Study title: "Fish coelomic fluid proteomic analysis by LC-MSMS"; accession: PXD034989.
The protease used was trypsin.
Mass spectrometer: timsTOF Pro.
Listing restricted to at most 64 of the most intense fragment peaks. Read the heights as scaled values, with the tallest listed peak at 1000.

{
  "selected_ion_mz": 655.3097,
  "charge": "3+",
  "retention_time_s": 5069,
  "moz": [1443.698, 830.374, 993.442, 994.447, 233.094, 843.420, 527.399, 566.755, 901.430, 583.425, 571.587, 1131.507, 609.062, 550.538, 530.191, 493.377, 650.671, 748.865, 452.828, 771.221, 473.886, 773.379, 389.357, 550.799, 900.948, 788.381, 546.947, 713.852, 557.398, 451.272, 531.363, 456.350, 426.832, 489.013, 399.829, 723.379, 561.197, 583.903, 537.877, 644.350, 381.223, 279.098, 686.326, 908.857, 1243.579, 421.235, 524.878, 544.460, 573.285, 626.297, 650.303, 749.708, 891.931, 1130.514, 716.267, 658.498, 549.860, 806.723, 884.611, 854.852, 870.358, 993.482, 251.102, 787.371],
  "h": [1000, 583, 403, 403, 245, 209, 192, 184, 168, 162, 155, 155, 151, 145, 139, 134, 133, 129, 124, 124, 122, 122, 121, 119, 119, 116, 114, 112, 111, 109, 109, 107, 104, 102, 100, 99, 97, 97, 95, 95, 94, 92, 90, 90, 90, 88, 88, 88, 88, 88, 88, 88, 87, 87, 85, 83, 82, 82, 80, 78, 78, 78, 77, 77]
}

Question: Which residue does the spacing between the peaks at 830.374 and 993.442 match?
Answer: Taking the difference yields 163.068, in agreement with tyrosine (Y), residue mass 163.063.

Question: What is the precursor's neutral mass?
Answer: 1962.907 Da. Working: subtract the proton mass 1.00728 from the m/z, then multiply by 3.

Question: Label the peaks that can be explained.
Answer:
ion	m/z
y5+	686.326
y7+ +GS	830.374
y8+ +Y	993.442
y9+ +H	1130.514
y10+ +L	1243.579
y12+ +SI	1443.698
y14++ +LE	843.420
b2+ +YD	279.098
y12-NH3++	713.852
y15-H2O++	891.931
a2+	251.102
y8+ isotope	994.447

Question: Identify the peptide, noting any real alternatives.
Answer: YDLESILHYGSNYFSR [secure]

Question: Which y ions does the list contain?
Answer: y5, y7, y8, y9, y10, y12 and y14.

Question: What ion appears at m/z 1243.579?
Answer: mz=1243.579; ion=y10+; description=the last 10 residues (LHYGSNYFSR), charge 1+